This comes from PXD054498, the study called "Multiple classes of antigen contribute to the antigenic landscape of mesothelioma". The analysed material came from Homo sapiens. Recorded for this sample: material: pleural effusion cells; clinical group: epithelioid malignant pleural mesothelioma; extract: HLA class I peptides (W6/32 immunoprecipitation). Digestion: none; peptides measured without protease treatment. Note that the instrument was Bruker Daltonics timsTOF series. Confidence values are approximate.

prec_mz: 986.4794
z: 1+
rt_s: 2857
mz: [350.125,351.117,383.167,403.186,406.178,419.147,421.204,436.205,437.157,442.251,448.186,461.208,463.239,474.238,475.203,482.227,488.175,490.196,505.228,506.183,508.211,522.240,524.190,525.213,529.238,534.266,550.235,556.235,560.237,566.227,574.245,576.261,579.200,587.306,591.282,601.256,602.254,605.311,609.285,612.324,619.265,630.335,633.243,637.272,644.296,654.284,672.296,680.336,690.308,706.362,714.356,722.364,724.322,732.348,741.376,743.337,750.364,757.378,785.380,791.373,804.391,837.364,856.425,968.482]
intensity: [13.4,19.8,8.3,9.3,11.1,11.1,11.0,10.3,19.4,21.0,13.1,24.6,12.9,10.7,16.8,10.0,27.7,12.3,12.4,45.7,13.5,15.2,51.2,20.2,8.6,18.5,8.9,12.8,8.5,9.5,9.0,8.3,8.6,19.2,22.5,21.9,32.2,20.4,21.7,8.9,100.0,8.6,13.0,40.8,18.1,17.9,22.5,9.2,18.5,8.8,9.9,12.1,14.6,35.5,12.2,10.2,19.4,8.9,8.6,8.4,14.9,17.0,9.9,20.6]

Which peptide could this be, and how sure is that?
SEYGSIIAF
Chance of being right: 98%

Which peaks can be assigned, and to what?
b4 = 437.16 | b5 +S = 524.19 | b6 +I = 637.27 | b7 +I = 750.36 | b4-H2O = 419.15 | b5-H2O = 506.18 | b6-H2O = 619.27 | b7-H2O = 732.35 | a6 = 609.29 | a7 = 722.36 | parent-H2O = 968.48 | int YGSI = 421.20

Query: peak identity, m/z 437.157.
The ion observed at m/z 437.157 is b4. It represents the first 4 residues (SEYG), charge 1+.

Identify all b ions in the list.
b4, b5, b6 and b7.

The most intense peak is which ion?
At m/z 619.265: b6-H2O, corresponding to the first 6 residues (SEYGSI), charge 1+ after loss of water.

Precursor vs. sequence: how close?
Calculated m/z: 986.4829; error: -3.6 ppm.